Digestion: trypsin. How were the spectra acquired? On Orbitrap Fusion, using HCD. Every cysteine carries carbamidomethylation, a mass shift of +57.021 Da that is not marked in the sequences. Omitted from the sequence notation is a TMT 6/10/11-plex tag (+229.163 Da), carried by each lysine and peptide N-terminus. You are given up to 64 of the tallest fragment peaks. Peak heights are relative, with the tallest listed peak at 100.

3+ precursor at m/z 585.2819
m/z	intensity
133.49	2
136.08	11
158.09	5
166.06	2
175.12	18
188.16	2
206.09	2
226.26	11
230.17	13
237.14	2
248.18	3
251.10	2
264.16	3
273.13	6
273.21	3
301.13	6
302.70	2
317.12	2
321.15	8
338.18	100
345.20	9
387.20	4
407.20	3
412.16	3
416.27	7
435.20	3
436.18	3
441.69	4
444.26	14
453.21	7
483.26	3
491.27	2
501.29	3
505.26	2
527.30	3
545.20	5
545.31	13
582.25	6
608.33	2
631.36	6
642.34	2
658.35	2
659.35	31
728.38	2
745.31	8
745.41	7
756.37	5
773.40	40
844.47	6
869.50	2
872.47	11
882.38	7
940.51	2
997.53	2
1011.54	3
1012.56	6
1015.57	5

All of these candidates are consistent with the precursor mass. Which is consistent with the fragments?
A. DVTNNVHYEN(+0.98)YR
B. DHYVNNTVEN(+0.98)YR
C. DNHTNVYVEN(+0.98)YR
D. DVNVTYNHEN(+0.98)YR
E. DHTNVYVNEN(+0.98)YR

DVTNNVHYEN(+0.98)YR, choice A.

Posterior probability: 99%
Fragment matches: imm(Y) = 136.08, y1-NH3+ = 158.09, y1+ = 175.12, cleaved tag = 230.17, internal VH = 237.14, internal HY-CO = 273.13, internal HY = 301.13, y2-NH3+ = 321.15, y2+ = 338.18, b1+ = 345.20, a2+ = 416.27, y3-H2O+ = 435.20, y3-NH3+ = 436.18, y6++ = 441.69, b2+ = 444.26, y3+ = 453.21, b7++ = 505.26, b3-H2O+ = 527.30, internal HYEN(+0.98) = 545.20, b3+ = 545.31, y4+ = 582.25, a4+ = 631.36, b4+ = 659.35, y5+ = 745.31, b5-NH3+ = 756.37, b5+ = 773.40, a6+ = 844.47, b6+ = 872.47, y6+ = 882.38